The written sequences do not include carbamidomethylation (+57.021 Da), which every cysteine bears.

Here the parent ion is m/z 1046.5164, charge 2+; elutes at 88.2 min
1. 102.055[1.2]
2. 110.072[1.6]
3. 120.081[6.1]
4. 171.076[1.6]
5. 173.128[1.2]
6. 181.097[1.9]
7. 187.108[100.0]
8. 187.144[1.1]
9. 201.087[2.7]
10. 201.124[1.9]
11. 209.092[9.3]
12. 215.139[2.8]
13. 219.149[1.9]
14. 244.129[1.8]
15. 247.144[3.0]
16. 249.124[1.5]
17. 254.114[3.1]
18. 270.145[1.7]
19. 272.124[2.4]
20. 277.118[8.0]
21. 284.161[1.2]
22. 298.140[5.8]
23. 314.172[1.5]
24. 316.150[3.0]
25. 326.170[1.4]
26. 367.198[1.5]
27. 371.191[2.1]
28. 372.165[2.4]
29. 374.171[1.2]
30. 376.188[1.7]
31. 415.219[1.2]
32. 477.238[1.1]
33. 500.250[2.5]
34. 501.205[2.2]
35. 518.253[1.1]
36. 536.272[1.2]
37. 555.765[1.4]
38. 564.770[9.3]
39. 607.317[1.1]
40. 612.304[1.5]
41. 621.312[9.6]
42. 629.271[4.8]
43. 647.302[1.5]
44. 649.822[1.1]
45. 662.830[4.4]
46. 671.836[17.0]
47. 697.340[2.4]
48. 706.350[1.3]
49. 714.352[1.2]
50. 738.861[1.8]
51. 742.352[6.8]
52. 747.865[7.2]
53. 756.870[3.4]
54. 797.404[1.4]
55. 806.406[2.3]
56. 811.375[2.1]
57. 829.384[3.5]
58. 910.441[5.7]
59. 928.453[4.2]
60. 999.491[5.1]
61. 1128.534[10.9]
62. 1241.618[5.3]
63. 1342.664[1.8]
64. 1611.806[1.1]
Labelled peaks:
187.11 → y2 +PA
316.15 → y3 +E
372.17 → b3 +AYH
501.21 → b4 +E
629.27 → b5 +Q
742.35 → b6 +L
829.38 → b7 +S
928.45 → b8 +V
999.49 → b9 +A
500.25 → b9^2+
1128.53 → b10 +E
564.77 → b10^2+
1241.62 → b11 +I
621.31 → b11^2+
1342.66 → b12 +T
671.84 → b12^2+
298.14 → y3-H2O
811.38 → b7-H2O
910.44 → b8-H2O
555.77 → b10-H2O^2+
612.30 → b11-H2O^2+
662.83 → b12-H2O^2+
706.35 → b13-H2O^2+
756.87 → b14-H2O^2+
1611.81 → b15-H2O
806.41 → b15-H2O^2+
173.13 → int. LS-CO
187.14 → int. IT-CO
201.09 → int. AE
201.12 → int. LS
215.14 → int. IT
219.15 → int. VF-CO
247.14 → int. VF
249.12 → int. FE-CO
277.12 → int. FE
314.17 → int. AEI
371.19 → int. EQL
374.17 → int. FEP
376.19 → int. VFE
415.22 → int. AEIT
477.24 → int. TVFE
102.06 → imm(E)
110.07 → imm(H)
120.08 → imm(F)
Peptide call: AYHEQLSVAEITSTVFEPA - 99%
Mods: none
Calculated monoisotopic mass: 2091.0161 Da
Mass error: +1.0 ppm
Taxon: Marchantia polymorpha
Measured neutral mass: 2091.018 Da
Termini: one end was not made by the enzyme
Stretches of unproven order: A1-H3, S13-F16, P18-A19

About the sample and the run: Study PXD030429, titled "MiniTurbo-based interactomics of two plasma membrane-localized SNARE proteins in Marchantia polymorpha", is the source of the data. Species: Marchantia polymorpha. Protein digestion was performed with trypsin. Acquired on Q Exactive with HCD.